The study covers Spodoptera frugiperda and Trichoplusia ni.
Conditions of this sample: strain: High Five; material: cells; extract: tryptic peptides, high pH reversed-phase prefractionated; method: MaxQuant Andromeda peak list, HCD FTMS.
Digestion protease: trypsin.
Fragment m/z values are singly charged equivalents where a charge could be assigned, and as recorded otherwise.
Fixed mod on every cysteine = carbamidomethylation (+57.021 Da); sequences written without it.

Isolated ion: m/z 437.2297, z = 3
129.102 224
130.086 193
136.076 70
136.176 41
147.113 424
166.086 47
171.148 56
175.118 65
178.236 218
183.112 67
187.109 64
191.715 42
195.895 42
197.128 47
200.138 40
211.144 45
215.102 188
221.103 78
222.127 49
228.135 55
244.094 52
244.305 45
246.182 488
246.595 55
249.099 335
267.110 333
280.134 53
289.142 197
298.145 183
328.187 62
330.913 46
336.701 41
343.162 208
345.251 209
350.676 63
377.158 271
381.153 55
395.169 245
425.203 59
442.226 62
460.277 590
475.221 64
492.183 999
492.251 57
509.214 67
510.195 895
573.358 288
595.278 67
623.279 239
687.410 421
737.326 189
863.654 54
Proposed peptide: EHQDINIDVVK
Probability: 0.99
Modified residues: none
Formula: C56H92N16O20
Matched intensity: 79%
Bond coverage: 9 of 10
Source protein: Arginyl-tRNA--protein transferase 1 (LOC113492486, A0A7E5VBU5)
Position in protein: 139-149
Neutral mass: 1308.667 Da
Order not shown by the fragments: E1-H2
Marked peaks: b4-18 = 492.183 | b4 = 510.195 | y4 = 460.277 | y2 = 246.182 | y1 = 147.113 | y6 = 687.410 | b2-18 = 249.099 | b2 = 267.110 | y5 = 573.358 | b3-18 = 377.158 | b3 = 395.169 | b5 = 623.279 | y1-18 = 129.102 | y3 = 345.251 | int(DIN) = 343.162 | y1-17 = 130.086 | b6 = 737.326 | int(DV) = 215.102 | int(DV-28) = 187.109 | int(IDV) = 328.187 | int(IN) = 228.135 | int(HQD) = 381.153 | b4-18^2 = 246.595 | int(QD) = 244.094 | y4-17^2 = 222.127 | int(IN-28) = 200.138